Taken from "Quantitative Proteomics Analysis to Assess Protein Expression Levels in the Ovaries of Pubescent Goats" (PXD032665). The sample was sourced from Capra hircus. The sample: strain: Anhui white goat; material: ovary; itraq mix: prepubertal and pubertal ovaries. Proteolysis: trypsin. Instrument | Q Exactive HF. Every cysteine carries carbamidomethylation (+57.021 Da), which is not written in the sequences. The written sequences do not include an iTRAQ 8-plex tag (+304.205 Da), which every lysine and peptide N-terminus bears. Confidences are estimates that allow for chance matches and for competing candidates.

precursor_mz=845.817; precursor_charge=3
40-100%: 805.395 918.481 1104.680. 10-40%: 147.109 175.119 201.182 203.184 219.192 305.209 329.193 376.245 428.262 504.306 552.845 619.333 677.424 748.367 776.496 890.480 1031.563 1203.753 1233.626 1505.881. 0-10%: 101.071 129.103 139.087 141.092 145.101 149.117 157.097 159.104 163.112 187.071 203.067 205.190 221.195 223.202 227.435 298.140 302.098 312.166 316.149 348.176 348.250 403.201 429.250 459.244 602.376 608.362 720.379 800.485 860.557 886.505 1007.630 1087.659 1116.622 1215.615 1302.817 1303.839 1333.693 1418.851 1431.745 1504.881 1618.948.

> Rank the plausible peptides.
AQDEGLLSDVVPFKVPGR
P(correct): 0.99
Could also be: none found

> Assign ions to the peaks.
* 101.071 = imm Q
* 175.119 = y1
* 187.071 = internal EG
* 203.067 = internal SD
* 298.140 = internal LSD-H2O
* 302.098 = internal DEG
* 305.209 = intact tag
* 312.166 = y3-NH3
* 316.149 = internal LSD
* 329.193 = y3
* 348.250 = a1
* 376.245 = b1
* 428.262 = y4
* 504.306 = b2
* 552.845 = y7(2+)
* 602.376 = y8(2+)
* 619.333 = b3
* 677.424 = internal PFK
* 720.379 = a4
* 748.367 = b4
* 776.496 = internal VPFK
* 800.485 = y12-H2O(2+)
* 805.395 = b5
* 860.557 = y5
* 890.480 = a6
* 918.481 = b6
* 1007.630 = y6
* 1031.563 = b7
* 1087.659 = y7-NH3
* 1104.680 = y7
* 1203.753 = y8
* 1215.615 = b9-H2O
* 1233.626 = b9
* 1302.817 = y9
* 1431.745 = b11
* 1504.881 = y11
* 1505.881 = y11+i

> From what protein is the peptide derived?
Trifunctional enzyme subunit beta, mitochondrial (A0A8C2S4P2), residues 274 to 291; it is shared, with other genes numbering 1.

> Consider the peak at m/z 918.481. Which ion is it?
m/z 918.481 is due to b6, that is, the first 6 residues (AQDEGL), charge 1+.

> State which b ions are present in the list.
b1, b2, b3, b4, b5, b6, b7, b9 and b11.

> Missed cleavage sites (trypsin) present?
Missed cleavages: 1; C-terminal to K14.